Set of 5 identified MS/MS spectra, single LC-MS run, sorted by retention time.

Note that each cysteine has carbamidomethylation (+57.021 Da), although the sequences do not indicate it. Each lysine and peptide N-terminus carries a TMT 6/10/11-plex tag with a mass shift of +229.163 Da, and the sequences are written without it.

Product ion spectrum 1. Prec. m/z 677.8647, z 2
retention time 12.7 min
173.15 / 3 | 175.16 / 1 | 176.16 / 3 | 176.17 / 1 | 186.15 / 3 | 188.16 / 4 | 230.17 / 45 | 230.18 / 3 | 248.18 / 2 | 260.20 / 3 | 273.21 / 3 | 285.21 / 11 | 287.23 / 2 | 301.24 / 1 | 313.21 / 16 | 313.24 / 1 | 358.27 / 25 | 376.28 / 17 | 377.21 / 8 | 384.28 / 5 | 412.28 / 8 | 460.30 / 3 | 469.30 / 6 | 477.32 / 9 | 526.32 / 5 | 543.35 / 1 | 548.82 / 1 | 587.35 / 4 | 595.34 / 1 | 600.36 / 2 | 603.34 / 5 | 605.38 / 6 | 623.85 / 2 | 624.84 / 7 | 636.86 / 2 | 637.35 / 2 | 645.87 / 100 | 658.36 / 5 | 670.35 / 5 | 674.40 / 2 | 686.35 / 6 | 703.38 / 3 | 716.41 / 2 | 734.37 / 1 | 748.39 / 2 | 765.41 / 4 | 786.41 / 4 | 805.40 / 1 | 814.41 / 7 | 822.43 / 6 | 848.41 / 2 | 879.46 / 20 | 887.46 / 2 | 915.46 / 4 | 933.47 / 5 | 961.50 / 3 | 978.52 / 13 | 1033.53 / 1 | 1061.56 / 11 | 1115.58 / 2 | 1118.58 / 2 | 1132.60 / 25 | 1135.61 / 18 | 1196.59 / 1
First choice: M[Oxidation]VGGCQTK (high)
Chemical formula: C50[13C]8H101N13[15N]2O17S2; Bonds covered: 7 of 7; Source protein: Leucine rich repeat containing 47 (Lrrc47, F1LT49); Position in protein: 267-274; Organism: Rattus norvegicus
Marked peaks:
173.15 / 3 ? | 175.16 / 1 ? | 176.16 / 3 ? | 176.17 / 1 ? | 186.15 / 3 ? | 188.16 / 4 ? | 230.17 / 45 tag ion | 230.18 / 3 ? | 248.18 / 2 ? | 260.20 / 3 ? | 273.21 / 3 ? | 285.21 / 11 ? | 287.23 / 2 ? | 301.24 / 1 ? | 313.21 / 16 ? | 313.24 / 1 ? | 358.27 / 25 y1-H2O | 376.28 / 17 y1 | 377.21 / 8 b1 | 384.28 / 5 ? | 412.28 / 8 b2-CH4SO | 460.30 / 3 y2-NH3 | 469.30 / 6 b3-CH4SO | 477.32 / 9 y2 | 526.32 / 5 b4-CH4SO | 543.35 / 1 ? | 548.82 / 1 ? | 587.35 / 4 ? | 595.34 / 1 ? | 600.36 / 2 ? | 603.34 / 5 ? | 605.38 / 6 y3 | 623.85 / 2 ? | 624.84 / 7 ? | 636.86 / 2 ? | 637.35 / 2 ? | 645.87 / 100 precursor-CH4SO^2 | 658.36 / 5 ? | 670.35 / 5 ? | 674.40 / 2 ? | 686.35 / 6 b5-CH4SO | 703.38 / 3 ? | 716.41 / 2 ? | 734.37 / 1 ? | 748.39 / 2 y4-NH3 | 765.41 / 4 y4 | 786.41 / 4 ? | 805.40 / 1 y5-NH3 | 814.41 / 7 b6-CH4SO | 822.43 / 6 y5 | 848.41 / 2 ? | 879.46 / 20 y6 | 887.46 / 2 ? | 915.46 / 4 b7-CH4SO | 933.47 / 5 ? | 961.50 / 3 y7-NH3 | 978.52 / 13 y7 | 1033.53 / 1 ? | 1061.56 / 11 ? | 1115.58 / 2 ? | 1118.58 / 2 ? | 1132.60 / 25 ? | 1135.61 / 18 ? | 1196.59 / 1 ?

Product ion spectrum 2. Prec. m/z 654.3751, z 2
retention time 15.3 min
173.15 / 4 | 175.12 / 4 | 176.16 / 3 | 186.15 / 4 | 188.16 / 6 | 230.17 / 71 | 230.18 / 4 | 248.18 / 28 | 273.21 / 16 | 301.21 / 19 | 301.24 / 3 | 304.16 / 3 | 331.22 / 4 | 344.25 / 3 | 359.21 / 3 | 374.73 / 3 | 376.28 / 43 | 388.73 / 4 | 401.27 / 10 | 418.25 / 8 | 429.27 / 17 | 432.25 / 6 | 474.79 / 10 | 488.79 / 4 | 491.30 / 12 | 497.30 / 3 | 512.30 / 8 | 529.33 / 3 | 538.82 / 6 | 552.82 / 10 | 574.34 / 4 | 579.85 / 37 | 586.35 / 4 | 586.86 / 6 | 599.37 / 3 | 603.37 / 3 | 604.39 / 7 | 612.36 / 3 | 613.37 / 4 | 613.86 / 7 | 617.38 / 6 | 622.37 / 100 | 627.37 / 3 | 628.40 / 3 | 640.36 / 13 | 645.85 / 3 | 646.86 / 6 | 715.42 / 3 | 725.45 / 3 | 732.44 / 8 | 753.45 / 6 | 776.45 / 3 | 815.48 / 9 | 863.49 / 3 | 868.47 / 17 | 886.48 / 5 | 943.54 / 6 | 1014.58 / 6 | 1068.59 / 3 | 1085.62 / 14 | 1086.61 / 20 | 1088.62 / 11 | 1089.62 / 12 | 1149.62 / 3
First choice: AQM[Oxidation]QIDK (fairly high); AQM[Oxidation]QLDK (very low)
Chemical formula: C50[13C]8H100N12[15N]2O17S; Bonds covered: 6 of 6
Marked peaks (first sequence):
173.15 / 4 ? | 175.12 / 4 ? | 176.16 / 3 ? | 186.15 / 4 ? | 188.16 / 6 ? | 230.17 / 71 tag ion | 230.18 / 4 ? | 248.18 / 28 ? | 273.21 / 16 a1 | 301.21 / 19 b1 | 301.24 / 3 ? | 304.16 / 3 ? | 331.22 / 4 ? | 344.25 / 3 ? | 359.21 / 3 ? | 374.73 / 3 ? | 376.28 / 43 y1 | 388.73 / 4 ? | 401.27 / 10 a2 | 418.25 / 8 ? | 429.27 / 17 b2 | 432.25 / 6 ? | 474.79 / 10 ? | 488.79 / 4 ? | 491.30 / 12 y2 | 497.30 / 3 ? | 512.30 / 8 b3-CH4SO | 529.33 / 3 ? | 538.82 / 6 ? | 552.82 / 10 ? | 574.34 / 4 ? | 579.85 / 37 ? | 586.35 / 4 ? | 586.86 / 6 ? | 599.37 / 3 ? | 603.37 / 3 ? | 604.39 / 7 y3 | 612.36 / 3 ? | 613.37 / 4 ? | 613.86 / 7 ? | 617.38 / 6 ? | 622.37 / 100 precursor-CH4SO^2 | 627.37 / 3 ? | 628.40 / 3 ? | 640.36 / 13 b4-CH4SO | 645.85 / 3 precursor-NH3^2 | 646.86 / 6 ? | 715.42 / 3 y4-NH3 | 725.45 / 3 ? | 732.44 / 8 y4 | 753.45 / 6 b5-CH4SO | 776.45 / 3 ? | 815.48 / 9 y5-CH4SO | 863.49 / 3 ? | 868.47 / 17 b6-CH4SO | 886.48 / 5 ? | 943.54 / 6 y6-CH4SO | 1014.58 / 6 ? | 1068.59 / 3 ? | 1085.62 / 14 ? | 1086.61 / 20 ? | 1088.62 / 11 ? | 1089.62 / 12 ? | 1149.62 / 3 ?

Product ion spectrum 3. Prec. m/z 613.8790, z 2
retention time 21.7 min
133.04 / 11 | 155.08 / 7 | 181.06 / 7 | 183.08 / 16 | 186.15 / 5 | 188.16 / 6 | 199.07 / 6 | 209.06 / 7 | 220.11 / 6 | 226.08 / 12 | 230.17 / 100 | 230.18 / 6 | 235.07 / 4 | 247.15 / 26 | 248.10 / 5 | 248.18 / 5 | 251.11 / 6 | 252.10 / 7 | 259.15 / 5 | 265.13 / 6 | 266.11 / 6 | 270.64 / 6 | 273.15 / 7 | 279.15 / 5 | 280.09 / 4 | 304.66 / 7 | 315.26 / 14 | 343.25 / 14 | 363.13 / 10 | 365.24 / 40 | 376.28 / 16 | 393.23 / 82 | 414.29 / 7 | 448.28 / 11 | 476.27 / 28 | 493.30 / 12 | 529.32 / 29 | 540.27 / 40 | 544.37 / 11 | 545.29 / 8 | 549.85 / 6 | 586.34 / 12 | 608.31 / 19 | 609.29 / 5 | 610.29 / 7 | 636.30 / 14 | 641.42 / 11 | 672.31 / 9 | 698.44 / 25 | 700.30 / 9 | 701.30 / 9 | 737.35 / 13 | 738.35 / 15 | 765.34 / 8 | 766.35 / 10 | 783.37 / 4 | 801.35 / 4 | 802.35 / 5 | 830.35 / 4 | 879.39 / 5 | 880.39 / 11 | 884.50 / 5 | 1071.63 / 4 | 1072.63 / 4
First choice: LADGPPAK (high)
Chemical formula: C50[13C]8H97N11[15N]2O15; Bonds covered: 6 of 7; Source protein: Inactive tyrosine-protein kinase PEAK1 (Peak1, D4A563); Position in protein: 678-685; Organism: Rattus norvegicus
Marked peaks:
133.04 / 11 ? | 155.08 / 7 ? | 181.06 / 7 ? | 183.08 / 16 ? | 186.15 / 5 ? | 188.16 / 6 ? | 199.07 / 6 ? | 209.06 / 7 ? | 220.11 / 6 ? | 226.08 / 12 ? | 230.17 / 100 tag ion | 230.18 / 6 ? | 235.07 / 4 ? | 247.15 / 26 ? | 248.10 / 5 ? | 248.18 / 5 ? | 251.11 / 6 ? | 252.10 / 7 ? | 259.15 / 5 ? | 265.13 / 6 ? | 266.11 / 6 ? | 270.64 / 6 ? | 273.15 / 7 ? | 279.15 / 5 ? | 280.09 / 4 ? | 304.66 / 7 ? | 315.26 / 14 a1 | 343.25 / 14 b1 | 363.13 / 10 ? | 365.24 / 40 ? | 376.28 / 16 y1 | 393.23 / 82 ? | 414.29 / 7 b2 | 448.28 / 11 ? | 476.27 / 28 ? | 493.30 / 12 ? | 529.32 / 29 b3 | 540.27 / 40 ? | 544.37 / 11 y3 | 545.29 / 8 ? | 549.85 / 6 ? | 586.34 / 12 b4 | 608.31 / 19 ? | 609.29 / 5 ? | 610.29 / 7 ? | 636.30 / 14 ? | 641.42 / 11 y4 | 672.31 / 9 ? | 698.44 / 25 y5 | 700.30 / 9 ? | 701.30 / 9 ? | 737.35 / 13 ? | 738.35 / 15 ? | 765.34 / 8 ? | 766.35 / 10 ? | 783.37 / 4 ? | 801.35 / 4 ? | 802.35 / 5 ? | 830.35 / 4 ? | 879.39 / 5 ? | 880.39 / 11 ? | 884.50 / 5 y7 | 1071.63 / 4 ? | 1072.63 / 4 ?

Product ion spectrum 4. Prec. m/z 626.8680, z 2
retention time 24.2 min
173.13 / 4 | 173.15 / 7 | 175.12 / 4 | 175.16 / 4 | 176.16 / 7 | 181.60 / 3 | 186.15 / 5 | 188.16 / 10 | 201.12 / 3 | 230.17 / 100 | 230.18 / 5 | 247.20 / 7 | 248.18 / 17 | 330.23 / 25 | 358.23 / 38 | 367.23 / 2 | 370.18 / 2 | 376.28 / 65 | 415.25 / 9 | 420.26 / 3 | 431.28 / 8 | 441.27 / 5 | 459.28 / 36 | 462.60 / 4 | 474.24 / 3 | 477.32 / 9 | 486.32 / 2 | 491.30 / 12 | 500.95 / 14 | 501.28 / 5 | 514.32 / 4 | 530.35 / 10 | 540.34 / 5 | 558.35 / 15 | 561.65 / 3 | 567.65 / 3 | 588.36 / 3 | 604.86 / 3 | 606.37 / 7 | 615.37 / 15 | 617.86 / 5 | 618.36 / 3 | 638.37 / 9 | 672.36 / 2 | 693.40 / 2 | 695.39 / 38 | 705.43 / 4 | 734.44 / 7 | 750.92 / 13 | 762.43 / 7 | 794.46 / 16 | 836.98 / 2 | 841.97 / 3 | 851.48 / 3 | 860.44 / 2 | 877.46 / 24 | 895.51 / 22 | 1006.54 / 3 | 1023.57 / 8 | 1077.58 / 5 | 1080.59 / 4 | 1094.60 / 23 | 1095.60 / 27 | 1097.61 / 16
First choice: QTVGFDK (high)
Chemical formula: C51[13C]8H95N11[15N]2O16; Bonds covered: 6 of 6; Source protein: Centrosomal protein of 76 kDa (Cep76, A6IXV7); Position in protein: 86-92; Organism: Rattus norvegicus
Marked peaks:
173.13 / 4 TV-CO internal | 173.15 / 7 ? | 175.12 / 4 ? | 175.16 / 4 ? | 176.16 / 7 ? | 181.60 / 3 ? | 186.15 / 5 ? | 188.16 / 10 ? | 201.12 / 3 TV internal | 230.17 / 100 tag ion | 230.18 / 5 ? | 247.20 / 7 ? | 248.18 / 17 ? | 330.23 / 25 a1 | 358.23 / 38 b1 | 367.23 / 2 ? | 370.18 / 2 ? | 376.28 / 65 y1 | 415.25 / 9 ? | 420.26 / 3 ? | 431.28 / 8 a2 | 441.27 / 5 b2-H2O | 459.28 / 36 b2 | 462.60 / 4 ? | 474.24 / 3 ? | 477.32 / 9 ? | 486.32 / 2 ? | 491.30 / 12 y2 | 500.95 / 14 ? | 501.28 / 5 ? | 514.32 / 4 ? | 530.35 / 10 a3 | 540.34 / 5 b3-H2O | 558.35 / 15 b3 | 561.65 / 3 ? | 567.65 / 3 ? | 588.36 / 3 ? | 604.86 / 3 ? | 606.37 / 7 ? | 615.37 / 15 b4 | 617.86 / 5 precursor-H2O^2 | 618.36 / 3 precursor-NH3^2 | 638.37 / 9 y3 | 672.36 / 2 ? | 693.40 / 2 ? | 695.39 / 38 y4 | 705.43 / 4 ? | 734.44 / 7 a5 | 750.92 / 13 ? | 762.43 / 7 b5 | 794.46 / 16 y5 | 836.98 / 2 ? | 841.97 / 3 ? | 851.48 / 3 ? | 860.44 / 2 b6-NH3 | 877.46 / 24 b6 | 895.51 / 22 y6 | 1006.54 / 3 ? | 1023.57 / 8 ? | 1077.58 / 5 ? | 1080.59 / 4 ? | 1094.60 / 23 ? | 1095.60 / 27 ? | 1097.61 / 16 ?

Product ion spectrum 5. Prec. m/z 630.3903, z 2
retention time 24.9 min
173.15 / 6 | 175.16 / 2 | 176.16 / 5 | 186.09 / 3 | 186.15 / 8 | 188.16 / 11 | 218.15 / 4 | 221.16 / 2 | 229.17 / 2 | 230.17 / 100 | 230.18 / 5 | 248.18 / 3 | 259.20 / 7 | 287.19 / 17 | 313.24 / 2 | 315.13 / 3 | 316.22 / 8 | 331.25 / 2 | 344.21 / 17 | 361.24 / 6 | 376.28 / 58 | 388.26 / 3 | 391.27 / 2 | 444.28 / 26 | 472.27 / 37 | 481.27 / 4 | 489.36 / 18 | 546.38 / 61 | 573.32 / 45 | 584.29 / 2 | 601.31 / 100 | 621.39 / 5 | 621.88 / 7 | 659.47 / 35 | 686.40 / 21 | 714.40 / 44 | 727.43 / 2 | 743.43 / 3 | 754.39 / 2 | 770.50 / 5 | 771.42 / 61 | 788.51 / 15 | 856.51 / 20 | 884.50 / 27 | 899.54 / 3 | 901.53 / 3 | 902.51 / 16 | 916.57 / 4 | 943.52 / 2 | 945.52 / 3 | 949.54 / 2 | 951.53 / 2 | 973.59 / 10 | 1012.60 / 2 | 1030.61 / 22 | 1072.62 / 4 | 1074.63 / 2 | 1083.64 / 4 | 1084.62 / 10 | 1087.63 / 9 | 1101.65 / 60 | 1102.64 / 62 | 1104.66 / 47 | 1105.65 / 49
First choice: GGQELGLK (high)
Chemical formula: C50[13C]8H100N12[15N]2O16; Bonds covered: 7 of 7; Source protein: Leucine carboxyl methyltransferase 1 (Lcmt1, Q6P4Z6); Position in protein: 321-328; Organism: Rattus norvegicus
Marked peaks:
173.15 / 6 ? | 175.16 / 2 ? | 176.16 / 5 ? | 186.09 / 3 GQ internal | 186.15 / 8 ? | 188.16 / 11 ? | 218.15 / 4 ? | 221.16 / 2 ? | 229.17 / 2 ? | 230.17 / 100 tag ion | 230.18 / 5 ? | 248.18 / 3 ? | 259.20 / 7 a1 | 287.19 / 17 b1 | 313.24 / 2 ? | 315.13 / 3 GQE internal | 316.22 / 8 a2 | 331.25 / 2 ? | 344.21 / 17 b2 | 361.24 / 6 ? | 376.28 / 58 y1 | 388.26 / 3 ? | 391.27 / 2 ? | 444.28 / 26 a3 | 472.27 / 37 b3 | 481.27 / 4 ? | 489.36 / 18 y2 | 546.38 / 61 y3 | 573.32 / 45 a4 | 584.29 / 2 b4-NH3 | 601.31 / 100 b4 | 621.39 / 5 precursor-H2O^2 | 621.88 / 7 precursor-NH3^2 | 659.47 / 35 y4 | 686.40 / 21 a5 | 714.40 / 44 b5 | 727.43 / 2 ? | 743.43 / 3 a6 | 754.39 / 2 b6-NH3 | 770.50 / 5 y5-H2O | 771.42 / 61 b6 | 788.51 / 15 y5 | 856.51 / 20 a7 | 884.50 / 27 b7 | 899.54 / 3 y6-NH3 | 901.53 / 3 ? | 902.51 / 16 ? | 916.57 / 4 y6 | 943.52 / 2 ? | 945.52 / 3 ? | 949.54 / 2 ? | 951.53 / 2 ? | 973.59 / 10 y7 | 1012.60 / 2 ? | 1030.61 / 22 ? | 1072.62 / 4 ? | 1074.63 / 2 ? | 1083.64 / 4 ? | 1084.62 / 10 ? | 1087.63 / 9 ? | 1101.65 / 60 ? | 1102.64 / 62 ? | 1104.66 / 47 ? | 1105.65 / 49 ?

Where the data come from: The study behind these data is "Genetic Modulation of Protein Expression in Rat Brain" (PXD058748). The sample originates from Rattus norvegicus. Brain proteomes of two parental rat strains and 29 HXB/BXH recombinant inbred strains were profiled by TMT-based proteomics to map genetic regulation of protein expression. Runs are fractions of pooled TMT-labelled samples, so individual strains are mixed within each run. Conditions of this sample: material: whole brain. Proteins were subjected to digestion with trypsin. Which instrument and fragmentation? Orbitrap Fusion and HCD.